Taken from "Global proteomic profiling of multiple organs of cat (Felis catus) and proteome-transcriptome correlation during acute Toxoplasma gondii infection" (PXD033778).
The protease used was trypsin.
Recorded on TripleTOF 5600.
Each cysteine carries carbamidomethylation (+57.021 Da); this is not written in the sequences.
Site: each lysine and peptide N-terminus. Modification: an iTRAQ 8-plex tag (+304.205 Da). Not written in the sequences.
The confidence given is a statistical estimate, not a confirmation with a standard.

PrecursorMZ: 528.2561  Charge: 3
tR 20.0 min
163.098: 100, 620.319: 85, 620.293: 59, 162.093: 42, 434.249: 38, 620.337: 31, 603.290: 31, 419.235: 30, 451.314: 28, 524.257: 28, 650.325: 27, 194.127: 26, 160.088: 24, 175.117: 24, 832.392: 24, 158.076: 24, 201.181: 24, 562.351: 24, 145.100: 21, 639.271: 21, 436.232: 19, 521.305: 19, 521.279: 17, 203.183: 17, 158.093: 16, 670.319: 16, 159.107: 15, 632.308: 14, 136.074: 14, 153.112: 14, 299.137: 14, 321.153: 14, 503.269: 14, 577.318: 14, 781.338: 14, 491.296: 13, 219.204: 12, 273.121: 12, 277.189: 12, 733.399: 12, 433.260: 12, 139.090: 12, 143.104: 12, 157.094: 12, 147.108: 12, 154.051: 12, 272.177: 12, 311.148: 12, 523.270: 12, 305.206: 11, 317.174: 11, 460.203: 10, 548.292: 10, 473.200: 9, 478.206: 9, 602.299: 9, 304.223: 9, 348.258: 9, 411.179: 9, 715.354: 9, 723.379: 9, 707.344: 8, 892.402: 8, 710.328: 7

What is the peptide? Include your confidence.
ESETPDPSGGFR
Probability correct: 99%

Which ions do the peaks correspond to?
175.117	y1+
436.232	y4+
523.270	y5+
620.319	y6+
832.392	y8+
434.249	b1+
521.279	b2+
650.325	b3+
158.093	y1-NH3+
602.299	y6-H2O+
603.290	y6-NH3+
503.269	b2-H2O+
632.308	b3-H2O+

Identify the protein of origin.
non-specific serine/threonine protein kinase (NEK9, A0ABI7YDG2), residues 813 to 824.